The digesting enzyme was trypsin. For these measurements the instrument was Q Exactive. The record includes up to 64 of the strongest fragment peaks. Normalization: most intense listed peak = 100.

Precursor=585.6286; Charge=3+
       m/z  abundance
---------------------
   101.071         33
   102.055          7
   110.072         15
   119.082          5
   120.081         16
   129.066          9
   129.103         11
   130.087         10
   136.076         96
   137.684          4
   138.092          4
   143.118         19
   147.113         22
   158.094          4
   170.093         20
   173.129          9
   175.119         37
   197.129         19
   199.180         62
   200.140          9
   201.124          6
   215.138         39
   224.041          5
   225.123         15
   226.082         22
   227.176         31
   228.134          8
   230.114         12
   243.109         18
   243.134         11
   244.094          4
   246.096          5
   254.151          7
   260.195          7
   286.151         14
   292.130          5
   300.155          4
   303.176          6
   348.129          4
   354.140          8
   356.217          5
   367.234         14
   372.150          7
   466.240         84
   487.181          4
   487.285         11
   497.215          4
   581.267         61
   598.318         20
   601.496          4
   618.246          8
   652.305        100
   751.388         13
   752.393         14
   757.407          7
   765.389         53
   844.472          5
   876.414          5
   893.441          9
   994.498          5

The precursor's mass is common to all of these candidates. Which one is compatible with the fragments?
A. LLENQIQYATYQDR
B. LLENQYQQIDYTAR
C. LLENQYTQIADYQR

It is C, LLENQYTQIADYQR. Matched ions (b and y): 5 for A, 5 for B and 11 for C.

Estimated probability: 99%
Annotation: 101.071: Imm-Q, 102.055: Imm-E, 136.076: Imm-Y, 158.094: y1-NH3, 175.119: y1, 199.180: a2, 215.138: int(LE-CO), 225.123: int(LE-H2O), 226.082: int(EN-H2O), 227.176: b2, 230.114: int(TQ), 243.109: int(NQ), 243.134: int(LE), 244.094: int(EN), 286.151: y2-NH3, 292.130: int(QY), 300.155: int(IAD), 303.176: y2, 354.140: int(ENQ-H2O), 356.217: b3, 372.150: int(ENQ), 466.240: y3, 581.267: y4, 598.318: b5, 652.305: y5, 765.389: y6, 876.414: y7-NH3, 893.441: y7, 994.498: y8